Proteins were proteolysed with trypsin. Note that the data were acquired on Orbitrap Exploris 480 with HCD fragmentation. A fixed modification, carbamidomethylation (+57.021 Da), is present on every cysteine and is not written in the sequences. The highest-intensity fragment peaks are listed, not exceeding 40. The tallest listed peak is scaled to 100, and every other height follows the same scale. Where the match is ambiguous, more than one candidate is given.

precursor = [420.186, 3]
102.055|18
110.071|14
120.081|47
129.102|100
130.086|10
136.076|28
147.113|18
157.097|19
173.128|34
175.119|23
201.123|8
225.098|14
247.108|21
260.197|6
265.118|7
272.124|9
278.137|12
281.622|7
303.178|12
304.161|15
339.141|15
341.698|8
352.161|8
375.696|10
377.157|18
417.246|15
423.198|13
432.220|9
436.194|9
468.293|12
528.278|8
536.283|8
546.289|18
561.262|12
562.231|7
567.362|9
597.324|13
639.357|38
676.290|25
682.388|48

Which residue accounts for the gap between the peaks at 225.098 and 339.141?
Difference 114.043, in line with asparagine (N) (residue mass 114.043).

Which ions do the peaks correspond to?
y1 at 175.119, y2 at 303.178, y3 at 432.220, y4 at 561.262, y5 at 676.290, b2 at 225.098, b3 at 339.141, b4 at 436.194, imm E at 102.055, imm H at 110.071, imm F at 120.081

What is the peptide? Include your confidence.
SHNPFDEEQR
Assignment confidence: very strong